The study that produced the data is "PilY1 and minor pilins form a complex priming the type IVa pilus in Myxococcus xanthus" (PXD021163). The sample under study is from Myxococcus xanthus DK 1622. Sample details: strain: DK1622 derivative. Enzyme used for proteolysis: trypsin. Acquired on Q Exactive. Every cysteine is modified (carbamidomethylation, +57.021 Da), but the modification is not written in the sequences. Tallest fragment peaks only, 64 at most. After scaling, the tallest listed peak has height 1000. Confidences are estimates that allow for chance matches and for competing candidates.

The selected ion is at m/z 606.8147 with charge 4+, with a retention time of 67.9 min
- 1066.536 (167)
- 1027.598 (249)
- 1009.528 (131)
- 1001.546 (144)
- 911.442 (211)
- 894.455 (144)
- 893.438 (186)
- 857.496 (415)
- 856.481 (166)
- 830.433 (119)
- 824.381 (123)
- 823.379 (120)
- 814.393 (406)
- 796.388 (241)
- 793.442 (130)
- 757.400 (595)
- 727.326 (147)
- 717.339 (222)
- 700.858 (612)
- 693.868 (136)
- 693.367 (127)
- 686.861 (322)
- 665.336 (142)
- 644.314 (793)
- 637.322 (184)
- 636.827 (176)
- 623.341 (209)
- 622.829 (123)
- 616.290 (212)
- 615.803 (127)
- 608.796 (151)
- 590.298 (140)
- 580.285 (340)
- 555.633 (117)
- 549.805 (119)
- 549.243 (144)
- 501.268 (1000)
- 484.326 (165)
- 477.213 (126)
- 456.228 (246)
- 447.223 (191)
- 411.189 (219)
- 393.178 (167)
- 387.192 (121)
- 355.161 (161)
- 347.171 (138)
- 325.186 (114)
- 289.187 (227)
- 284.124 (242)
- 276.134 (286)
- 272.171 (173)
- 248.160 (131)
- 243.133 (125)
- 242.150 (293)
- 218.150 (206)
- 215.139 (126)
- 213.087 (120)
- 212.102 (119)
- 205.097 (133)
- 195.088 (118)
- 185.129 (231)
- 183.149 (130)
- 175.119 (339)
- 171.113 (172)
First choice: AGPEGHIFNLGHGILPPTDPDAAK
Chance of being right: 0.99
Close rivals: -
PTMs: none
Chemical formula: C109H166N30O33
Cleavages seen: 12 of 23
Source protein: Uroporphyrinogen decarboxylase (hemE, Q1D1F0)
Order not shown by the fragments: A1-E4, G5-H6, I7-H12, P20-D21, A23-K24
Peak annotations: [(171.113, "internal-LG"), (195.088, "internal-GH"), (213.087, "internal-DP"), (218.150, "y2"), (284.124, "internal-GPE"), (289.187, "y3"), (355.161, "b4"), (387.192, "y4-NH3"), (411.189, "internal-PPTD"), (447.223, "y9-H2O++"), (456.228, "y9++"), (501.268, "y5"), (549.243, "b6"), (615.803, "b12++"), (616.290, "y6"), (644.314, "b13++"), (700.858, "b14++"), (717.339, "y7"), (757.400, "b15++"), (796.388, "y8-H2O"), (814.393, "y8"), (893.438, "y9-H2O"), (911.442, "y9")]